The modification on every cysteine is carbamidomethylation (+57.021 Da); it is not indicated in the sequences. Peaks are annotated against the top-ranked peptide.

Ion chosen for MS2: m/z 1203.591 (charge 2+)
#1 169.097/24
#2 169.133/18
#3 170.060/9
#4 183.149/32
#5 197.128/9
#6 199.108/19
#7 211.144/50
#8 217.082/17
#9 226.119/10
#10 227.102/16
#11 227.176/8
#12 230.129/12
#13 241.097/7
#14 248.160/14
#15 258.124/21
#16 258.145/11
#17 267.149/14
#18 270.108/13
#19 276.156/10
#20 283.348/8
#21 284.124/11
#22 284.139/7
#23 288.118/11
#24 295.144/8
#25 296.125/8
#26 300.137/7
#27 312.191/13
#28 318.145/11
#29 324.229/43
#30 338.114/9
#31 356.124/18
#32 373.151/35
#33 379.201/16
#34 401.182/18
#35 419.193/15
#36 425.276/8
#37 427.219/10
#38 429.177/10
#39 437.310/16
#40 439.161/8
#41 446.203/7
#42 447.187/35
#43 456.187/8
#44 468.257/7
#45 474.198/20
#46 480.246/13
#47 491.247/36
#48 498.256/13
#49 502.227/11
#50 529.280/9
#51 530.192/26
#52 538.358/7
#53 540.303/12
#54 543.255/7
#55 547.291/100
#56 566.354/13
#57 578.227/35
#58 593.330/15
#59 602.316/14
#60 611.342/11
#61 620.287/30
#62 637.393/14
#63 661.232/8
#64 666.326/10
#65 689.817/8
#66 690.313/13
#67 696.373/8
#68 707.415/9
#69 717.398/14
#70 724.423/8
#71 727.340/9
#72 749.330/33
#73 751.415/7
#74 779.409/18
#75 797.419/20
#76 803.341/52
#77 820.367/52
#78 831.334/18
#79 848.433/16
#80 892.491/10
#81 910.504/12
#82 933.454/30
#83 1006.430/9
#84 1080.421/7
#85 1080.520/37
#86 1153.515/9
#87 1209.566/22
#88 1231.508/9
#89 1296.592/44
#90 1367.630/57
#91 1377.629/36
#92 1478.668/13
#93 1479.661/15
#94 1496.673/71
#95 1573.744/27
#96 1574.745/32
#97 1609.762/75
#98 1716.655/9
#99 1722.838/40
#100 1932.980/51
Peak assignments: {"y2 +EK": 276.156, "y4 +SQ": 491.247, "y5 +E": 620.287, "y6 +E": 749.330, "y7 +A": 820.367, "y8 +L": 933.454, "y9 +F": 1080.520, "y10 +E": 1209.566, "y11 +S": 1296.592, "y12 +A": 1367.630, "y13 +E": 1496.673, "y14 +L": 1609.762, "y15 +L": 1722.838, "y17 +PL": 1932.980, "b2 +WA": 258.124, "b3 +D": 373.151, "b4 +T": 474.198, "b7 +PLL": 797.419, "b8 +L": 910.504, "y2-18": 258.145, "y7-17": 803.341, "y13-18": 1478.668, "y13-17": 1479.661, "b4-18": 456.187, "b6-18": 666.326, "b7-18": 779.409, "b8-18": 892.491, "a2": 230.129, "a4": 446.203, "int(PL-28)": 183.149, "int(TP)": 199.108, "int(PL)": 211.144, "int(DT)": 217.082, "int(LL)": 227.176, "int(ADT-18)": 270.108, "int(ADT)": 288.118, "int(TPL)": 312.191, "int(PLL)": 324.229, "int(TPLL)": 425.276, "int(DTPL)": 427.219, "int(PLLL)": 437.310, "int(PLLLE)": 566.354, "int(PLLLEA)": 637.393}
Peptide candidates: {"WADTPLLLEASEFLAEESQEK": "firm"}
Theoretical neutral mass: 2405.1638 Da
Intensity explained: 57%
Backbone bonds with an ion: 16 of 20
Taxon: Dicentrarchus labrax

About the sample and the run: Taxonomy: Dicentrarchus labrax. Cleaved with trypsin. MS/MS acquired on Q Exactive.